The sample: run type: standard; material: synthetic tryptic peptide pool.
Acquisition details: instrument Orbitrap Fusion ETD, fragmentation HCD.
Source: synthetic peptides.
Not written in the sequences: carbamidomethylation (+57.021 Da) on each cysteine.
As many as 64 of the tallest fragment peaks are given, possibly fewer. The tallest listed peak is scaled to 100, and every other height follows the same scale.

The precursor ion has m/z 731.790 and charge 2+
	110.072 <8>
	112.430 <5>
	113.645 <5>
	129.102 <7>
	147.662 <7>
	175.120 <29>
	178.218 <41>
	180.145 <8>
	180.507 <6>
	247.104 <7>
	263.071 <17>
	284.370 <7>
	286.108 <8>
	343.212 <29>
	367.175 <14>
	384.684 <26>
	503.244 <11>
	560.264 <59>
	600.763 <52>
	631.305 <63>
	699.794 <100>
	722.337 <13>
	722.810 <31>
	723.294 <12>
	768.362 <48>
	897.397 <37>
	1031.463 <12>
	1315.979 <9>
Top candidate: M[+15.9949]DSSEEHAGCPAR
Chance of being right: 99%
Calculated mass: 1461.5613 Da
Bond coverage: 8 of 12
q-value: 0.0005
Precursor neutral mass: 1461.565 Da
Order not shown by the fragments: M1-D2, S3-E5, P11-A12
Fragment annotation: y1 (175.120) | y3 (343.212) | y4 (503.244) | y5 (560.264) | y6 (631.305) | y7 (768.362) | y7++ (384.684) | y8 (897.397) | y11++ (600.763) | b2 (263.071) | b3-CH4SO (286.108) | precursor-CH4SO++ (699.794) | Imm-H (110.072)